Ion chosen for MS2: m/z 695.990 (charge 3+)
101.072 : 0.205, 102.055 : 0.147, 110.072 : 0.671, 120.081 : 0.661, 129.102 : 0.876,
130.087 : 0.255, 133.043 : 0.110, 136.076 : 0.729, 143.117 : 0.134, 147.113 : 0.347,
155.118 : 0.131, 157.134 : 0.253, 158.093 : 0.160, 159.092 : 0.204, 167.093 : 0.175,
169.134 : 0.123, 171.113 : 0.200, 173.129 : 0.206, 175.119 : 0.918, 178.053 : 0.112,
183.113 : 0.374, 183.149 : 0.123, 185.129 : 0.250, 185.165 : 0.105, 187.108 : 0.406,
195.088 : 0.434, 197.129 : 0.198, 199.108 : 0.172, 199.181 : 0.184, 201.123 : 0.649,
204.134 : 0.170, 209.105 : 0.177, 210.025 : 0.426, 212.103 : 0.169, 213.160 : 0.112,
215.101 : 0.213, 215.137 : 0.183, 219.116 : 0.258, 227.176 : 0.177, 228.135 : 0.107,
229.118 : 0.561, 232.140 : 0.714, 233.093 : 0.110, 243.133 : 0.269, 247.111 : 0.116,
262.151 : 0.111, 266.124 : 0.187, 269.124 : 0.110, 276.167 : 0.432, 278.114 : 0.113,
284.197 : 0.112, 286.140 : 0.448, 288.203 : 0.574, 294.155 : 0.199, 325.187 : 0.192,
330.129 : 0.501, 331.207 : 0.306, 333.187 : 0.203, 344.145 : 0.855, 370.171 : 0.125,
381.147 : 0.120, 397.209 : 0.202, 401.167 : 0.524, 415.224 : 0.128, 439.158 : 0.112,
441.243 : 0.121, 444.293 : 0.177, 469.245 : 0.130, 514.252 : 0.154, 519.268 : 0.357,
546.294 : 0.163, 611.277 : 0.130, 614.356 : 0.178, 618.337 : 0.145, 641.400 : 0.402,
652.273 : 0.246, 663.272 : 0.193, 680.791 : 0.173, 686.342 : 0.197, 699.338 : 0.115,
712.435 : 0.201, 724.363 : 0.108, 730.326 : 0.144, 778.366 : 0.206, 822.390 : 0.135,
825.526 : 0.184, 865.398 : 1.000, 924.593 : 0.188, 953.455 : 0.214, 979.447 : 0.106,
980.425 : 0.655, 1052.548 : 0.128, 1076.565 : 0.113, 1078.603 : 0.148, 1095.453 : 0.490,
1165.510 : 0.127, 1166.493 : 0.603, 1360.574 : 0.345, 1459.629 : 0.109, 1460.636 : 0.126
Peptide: IDDVAIVGHADN(+0.98)SC(+57.02)VWASR
Probability: 90%
Backbone bonds with an ion: 17 of 18
Source protein: Profilin-3 (PFN3, P60673)
Species: Homo sapiens
Order not shown by the fragments: I1-D2
Annotated peaks: 175.119 -> y1 | 262.151 -> y2 | 333.187 -> y3 | 519.268 -> y4 | 618.337 -> y5 | 778.366 -> y6 | 865.398 -> y7 | 980.425 -> y8 | 1095.453 -> y9 | 1166.493 -> y10 | 652.273 -> y11++ | 1360.574 -> y12 | 680.791 -> y12++ | 1459.629 -> y13 | 730.326 -> y13++ | 822.390 -> y15++ | 229.118 -> b2 | 344.145 -> b3 | 514.252 -> b5 | 158.093 -> y1-NH3 | 201.123 -> a2 | 266.124 -> internal-GHA | 284.197 -> internal-VAI | 286.140 -> internal-DVA | 294.155 -> internal-VGH | 330.129 -> internal-DDV | 401.167 -> internal-DDVA | 439.158 -> internal-HADN(+0.98) | 110.072 -> immonium H | 133.043 -> immonium C(cam) | 159.092 -> immonium W | 1460.636 -> y13 isotope

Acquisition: Sample organism: Homo sapiens. Experimental condition: material: ejaculated spermatozoa. Digest: trypsin. Ion dissociation was performed by HCD.